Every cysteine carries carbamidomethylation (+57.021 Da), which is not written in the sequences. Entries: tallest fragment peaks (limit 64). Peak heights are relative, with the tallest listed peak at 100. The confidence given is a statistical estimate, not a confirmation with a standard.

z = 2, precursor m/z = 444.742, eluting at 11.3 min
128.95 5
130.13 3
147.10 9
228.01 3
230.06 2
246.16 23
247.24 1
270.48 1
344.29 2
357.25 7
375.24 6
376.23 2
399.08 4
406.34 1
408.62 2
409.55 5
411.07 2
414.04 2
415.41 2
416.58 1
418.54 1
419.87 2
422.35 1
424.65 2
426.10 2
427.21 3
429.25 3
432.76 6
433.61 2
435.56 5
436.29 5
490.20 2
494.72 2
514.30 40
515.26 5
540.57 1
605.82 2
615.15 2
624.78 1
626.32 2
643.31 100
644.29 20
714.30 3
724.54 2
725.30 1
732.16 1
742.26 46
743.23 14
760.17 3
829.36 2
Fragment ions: 643.31 (b5), 742.26 (b6), 514.30 (b4), 246.16 (y2), 644.29 (b5 M+1), 743.23 (b6 M+1), 147.10 (y1), 357.25 (y3-H2O), 375.24 (y3), 515.26 (b4 M+1), 399.08 (b3), 376.23 (y3 M+1)
ID: RLEDEVK (99%)
Modified residues: none | Calculated mass: 887.4712 Da | Bonds covered: 4 of 6 | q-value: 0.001 | Protein: Phosphoenolpyruvate carboxykinase [GTP] (pckG, B2URF0) | Species: Akkermansia muciniphila | Measured neutral mass: 887.469 Da | Order not shown by the fragments: R1-E3

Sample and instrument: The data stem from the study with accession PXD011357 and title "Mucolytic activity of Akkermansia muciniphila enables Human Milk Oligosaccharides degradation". Source species: Akkermansia muciniphila ATCC BAA-835. Enzyme: trypsin. Peptides were fragmented with CID and the spectra were recorded on LTQ Orbitrap. Fragments were measured at unit resolution, so match them within 0.5 m/z.